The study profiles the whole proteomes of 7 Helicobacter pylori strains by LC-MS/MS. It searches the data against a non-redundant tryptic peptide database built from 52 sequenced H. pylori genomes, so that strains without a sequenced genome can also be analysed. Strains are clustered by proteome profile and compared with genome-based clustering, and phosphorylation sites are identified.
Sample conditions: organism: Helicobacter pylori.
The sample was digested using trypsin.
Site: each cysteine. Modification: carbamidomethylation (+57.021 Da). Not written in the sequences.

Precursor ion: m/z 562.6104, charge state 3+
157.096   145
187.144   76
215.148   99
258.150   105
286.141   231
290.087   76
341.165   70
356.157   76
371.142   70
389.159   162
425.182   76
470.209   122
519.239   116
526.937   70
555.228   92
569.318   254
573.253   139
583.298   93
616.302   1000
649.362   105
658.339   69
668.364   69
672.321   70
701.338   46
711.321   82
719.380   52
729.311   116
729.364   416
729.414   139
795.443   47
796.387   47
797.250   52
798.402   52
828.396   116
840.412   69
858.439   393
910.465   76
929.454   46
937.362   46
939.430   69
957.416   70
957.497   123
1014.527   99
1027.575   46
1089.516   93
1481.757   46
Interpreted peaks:
ion	m/z
VG internal	157.096
y2-H2O	258.150
GVE internal	286.141
b3-H2O	371.142
y4	519.239
b5-H2O	555.228
y5	616.302
b7-H2O	711.321
b7	729.311
y6	729.364
b8	828.396
y7-H2O	840.412
b9-H2O	939.430
b9	957.416
y8	957.497
y9	1014.527
Shortlist:
1. ECVPSVGVEIPNEEK - 90%
Modifications: only the fixed ones; Formula: C71H116N18O27S; Calculated mass: 1684.7978 Da; Error: +6.9 ppm; Explained intensity: 51%; Bond coverage: 6 of 14; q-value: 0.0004; Neutral mass: 1684.809 Da; Order taken from the database: E1-V6, N12-K15